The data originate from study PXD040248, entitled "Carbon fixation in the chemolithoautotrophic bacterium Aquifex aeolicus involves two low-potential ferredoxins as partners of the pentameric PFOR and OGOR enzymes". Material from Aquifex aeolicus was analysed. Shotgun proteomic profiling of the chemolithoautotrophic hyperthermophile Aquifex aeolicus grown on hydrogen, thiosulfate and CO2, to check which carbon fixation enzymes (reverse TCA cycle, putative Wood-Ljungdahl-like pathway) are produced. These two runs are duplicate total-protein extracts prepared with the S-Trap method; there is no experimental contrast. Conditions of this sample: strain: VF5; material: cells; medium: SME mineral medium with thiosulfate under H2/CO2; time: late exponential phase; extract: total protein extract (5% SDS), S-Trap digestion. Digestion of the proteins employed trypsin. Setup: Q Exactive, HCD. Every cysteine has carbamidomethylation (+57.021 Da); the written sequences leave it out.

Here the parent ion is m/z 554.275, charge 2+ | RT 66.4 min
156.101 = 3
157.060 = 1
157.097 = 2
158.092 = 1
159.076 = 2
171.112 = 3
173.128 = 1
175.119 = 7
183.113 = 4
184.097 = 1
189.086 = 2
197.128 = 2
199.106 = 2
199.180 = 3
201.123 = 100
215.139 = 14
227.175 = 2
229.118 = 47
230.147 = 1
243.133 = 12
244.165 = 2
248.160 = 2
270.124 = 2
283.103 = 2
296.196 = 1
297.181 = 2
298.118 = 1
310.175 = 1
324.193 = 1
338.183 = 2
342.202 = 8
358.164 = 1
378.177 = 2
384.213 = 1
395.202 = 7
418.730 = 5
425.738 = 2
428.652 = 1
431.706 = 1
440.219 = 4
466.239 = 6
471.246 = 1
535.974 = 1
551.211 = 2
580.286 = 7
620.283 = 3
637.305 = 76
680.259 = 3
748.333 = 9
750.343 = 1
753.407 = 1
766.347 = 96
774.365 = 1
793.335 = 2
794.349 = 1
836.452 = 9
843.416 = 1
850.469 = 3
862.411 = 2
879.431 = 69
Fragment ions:
y1 +R	175.119
y2 +Y	338.183
y3 +G	395.202
y4 +A	466.239
y5 +N	580.286
y6 +G	637.305
y7 +E	766.347
y8 +I	879.431
y8++	440.219
b2 +DI	229.118
b3 +I	342.202
b4 +E	471.246
y1-NH3	158.092
y3-NH3	378.177
y6-NH3	620.283
y7-H2O	748.333
y8-NH3	862.411
y8-NH3++	431.706
b3-H2O	324.193
a2	201.123
int(II-CO)	199.180
int(IE-CO)	215.139
int(II)	227.175
int(IE)	243.133
What it could be:
* DIIEGNAGYR (confident)
Modified residues: none
Formula: C47H74N14O17
Theoretical neutral mass: 1106.5356 Da
Intensity explained: 87%
Bonds covered: 8 of 9
From protein: NADH-quinone oxidoreductase subunit C/D 2 (nuoC2, O67335)
Protein positions: 331-340
Precursor neutral mass: 1106.535 Da
Cleavage: one end was not made by the enzyme
Residues the ladder does not order: D1-I2